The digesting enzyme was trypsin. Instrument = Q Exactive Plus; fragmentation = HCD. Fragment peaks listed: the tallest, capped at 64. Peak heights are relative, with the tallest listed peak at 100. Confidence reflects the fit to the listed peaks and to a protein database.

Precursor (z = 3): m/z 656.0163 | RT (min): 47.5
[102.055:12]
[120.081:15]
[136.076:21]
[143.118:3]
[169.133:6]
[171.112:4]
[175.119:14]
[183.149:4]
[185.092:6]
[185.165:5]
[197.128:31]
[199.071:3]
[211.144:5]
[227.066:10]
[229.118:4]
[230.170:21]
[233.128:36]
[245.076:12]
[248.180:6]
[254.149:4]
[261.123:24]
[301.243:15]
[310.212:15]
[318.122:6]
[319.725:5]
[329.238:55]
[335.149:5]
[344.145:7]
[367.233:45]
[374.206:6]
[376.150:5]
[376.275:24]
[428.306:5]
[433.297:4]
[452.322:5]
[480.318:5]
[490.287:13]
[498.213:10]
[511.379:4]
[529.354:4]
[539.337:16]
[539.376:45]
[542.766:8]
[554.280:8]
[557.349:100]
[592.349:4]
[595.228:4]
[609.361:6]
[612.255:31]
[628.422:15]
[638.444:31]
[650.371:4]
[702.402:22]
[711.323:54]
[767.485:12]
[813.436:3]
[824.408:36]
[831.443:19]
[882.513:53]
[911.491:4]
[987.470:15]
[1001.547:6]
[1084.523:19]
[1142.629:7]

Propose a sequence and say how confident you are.
(tmt)-VPLVEDPYIVNYC(cam)R
Confidence: 0.99

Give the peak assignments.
{"102.055": "Imm-E", "136.076": "Imm-Y", "175.119": "y_1", "183.149": "int PL-CO", "211.144": "int PL", "227.066": "int ED-H2O", "229.118": "int VE", "230.170": "cleaved tag", "233.128": "int PY-CO", "245.076": "int ED", "261.123": "int PY", "301.243": "a_1", "310.212": "int PLV", "318.122": "y_2-NH3", "329.238": "b_1", "335.149": "y_2", "344.145": "int VED", "374.206": "int PYI", "376.150": "int DPY", "498.213": "y_3", "511.379": "a_3", "539.376": "b_3", "542.766": "y_8 2+", "554.280": "int PLVED", "595.228": "y_4-NH3", "612.255": "y_4", "638.444": "b_4", "711.323": "y_5", "767.485": "b_5", "824.408": "y_6", "882.513": "b_6", "987.470": "y_7", "1084.523": "y_8", "1142.629": "b_8"}

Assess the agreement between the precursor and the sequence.
By calculation the m/z is 656.0150, which means an error of +1.9 ppm.